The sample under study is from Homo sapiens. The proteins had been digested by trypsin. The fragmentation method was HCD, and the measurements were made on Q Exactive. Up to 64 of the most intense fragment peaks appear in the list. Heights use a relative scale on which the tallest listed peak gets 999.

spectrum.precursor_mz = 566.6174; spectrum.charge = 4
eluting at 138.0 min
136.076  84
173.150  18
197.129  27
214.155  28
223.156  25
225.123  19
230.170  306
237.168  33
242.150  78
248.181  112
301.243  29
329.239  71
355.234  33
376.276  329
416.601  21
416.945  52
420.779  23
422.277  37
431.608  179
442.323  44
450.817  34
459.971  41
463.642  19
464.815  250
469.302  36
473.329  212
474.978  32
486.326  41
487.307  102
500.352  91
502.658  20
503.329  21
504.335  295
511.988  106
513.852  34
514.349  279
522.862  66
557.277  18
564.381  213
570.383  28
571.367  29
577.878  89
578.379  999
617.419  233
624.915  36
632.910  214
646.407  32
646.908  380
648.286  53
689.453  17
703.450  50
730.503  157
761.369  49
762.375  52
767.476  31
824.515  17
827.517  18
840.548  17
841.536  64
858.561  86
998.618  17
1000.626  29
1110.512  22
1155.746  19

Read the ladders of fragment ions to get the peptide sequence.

Neutral mass 2262.440 Da (precursor m/z 566.6174, 4+).

y fragments, read from the C-terminus, starting with one water and one proton (19.018):
y1 376.276: +357.258 = K(+229.16)
y2 504.335: +128.059 = Q
y3 617.419: +113.084 = L/I
y4 730.503: +113.084 = L/I
y5 858.561: +128.058 = Q
Between the last y ion and the whole peptide (MH+): 1404.89 = a stretch that the mass alone does not identify

b series, N-terminal residue first, counted from a proton (1.007):
b1 329.239: +328.232 = V with the terminal +229.16
b2 442.323: +113.084 = L/I
b3 571.367: +129.044 = E
b? 1155.746: +584.379 = a stretch that the mass alone does not identify

The complement of y 858.561 lies 250.15 from b 1155.746: possibly H + L/I

Combined: [TMT6plex]-VLE<584.379><250.15>QLLQK[TMT6plex]. These steps give only the mass of each gap. I and L are not distinguished.

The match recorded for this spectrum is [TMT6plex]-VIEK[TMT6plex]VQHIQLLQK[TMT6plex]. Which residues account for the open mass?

584.379 = K[TMT6plex]VQ (calculated 584.385)
250.15 = HI (calculated 250.143)
Its calculated mass is 2262.440 Da, and the precursor gives 2262.440.

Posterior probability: 99%
Peak labels:
- y1, 376.276
- y2, 504.335
- y3, 617.419
- y4, 730.503
- y5, 858.561
- y6++, 486.326
- b1, 329.239
- b2, 442.323
- b3, 571.367
- b4++, 464.815
- b5++, 514.349
- b6, 1155.746
- b6++, 578.379
- b7++, 646.908
- b7+++, 431.608
- b8++, 703.450
- b8+++, 469.302
- b9++, 767.476
- b9+++, 511.988
- y2-NH3, 487.307
- y5-NH3, 841.536
- a1, 301.243
- internal IQ-CO, 214.155
- internal IQ, 242.150
- internal IQL, 355.234
- cleaved tag, 230.170